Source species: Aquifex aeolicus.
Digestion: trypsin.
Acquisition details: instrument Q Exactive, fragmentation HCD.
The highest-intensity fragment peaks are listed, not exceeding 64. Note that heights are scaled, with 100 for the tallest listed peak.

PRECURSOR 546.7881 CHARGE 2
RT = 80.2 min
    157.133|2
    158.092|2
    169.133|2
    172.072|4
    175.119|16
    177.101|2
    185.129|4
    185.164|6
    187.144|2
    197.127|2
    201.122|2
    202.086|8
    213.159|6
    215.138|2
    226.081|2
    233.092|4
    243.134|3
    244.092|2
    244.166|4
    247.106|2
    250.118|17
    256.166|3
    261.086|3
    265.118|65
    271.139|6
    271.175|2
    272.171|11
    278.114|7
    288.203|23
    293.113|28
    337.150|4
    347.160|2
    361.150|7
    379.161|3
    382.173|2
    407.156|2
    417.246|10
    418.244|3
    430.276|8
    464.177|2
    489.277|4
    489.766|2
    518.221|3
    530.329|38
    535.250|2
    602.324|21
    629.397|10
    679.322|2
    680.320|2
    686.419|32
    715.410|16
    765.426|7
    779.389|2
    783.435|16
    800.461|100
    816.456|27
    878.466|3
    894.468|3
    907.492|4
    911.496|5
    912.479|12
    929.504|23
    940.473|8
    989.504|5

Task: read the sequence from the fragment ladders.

Precursor m/z 546.7881, charge 2+, neutral mass 1091.562 Da.

y series, C-terminal end first, starting from the mass of water plus a proton (19.018):
y1 175.119: +156.101 = R
y2 288.203: +113.084 = L/I
y3 417.246: +129.043 = E
y4 530.329: +113.083 = L/I
y5 629.397: +99.068 = V
y6 686.419: +57.022 = G
y7 800.461: +114.042 = N
y8 929.504: +129.043 = E
From the last y ion to the whole peptide (MH+): 163.06 = Y

b ladder as read from the N-terminus, with a proton (1.007) as the base:
b2 293.113: +292.106 = a mass that would fit E + Y
b3 407.156: +114.043 = N
b4 464.177: +57.021 = G

Spectrum assigned to YENGVLEIR (calc. 1091.561 Da). Telling L from I takes more than these masses.

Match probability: 99%
Interpreted peaks:
175.12: y1
288.20: y2
417.25: y3
530.33: y4
629.40: y5
686.42: y6
800.46: y7
929.50: y8
293.11: b2
407.16: b3
464.18: b4
158.09: y1-NH3
271.18: y2-NH3
783.44: y7-NH3
911.50: y8-H2O
912.48: y8-NH3
265.12: a2
379.16: a3
172.07: internal NG
185.16: internal VL-CO
213.16: internal VL
215.14: internal LE-CO
226.08: internal EN-H2O
243.13: internal LE
244.09: internal EN
271.14: internal NGV
Likely interfering peptide: NYTIGDAIAR/2 at m/z 547.29, with b2 278.11, y4 430.28, y6 602.32, y7 715.41, y8 816.46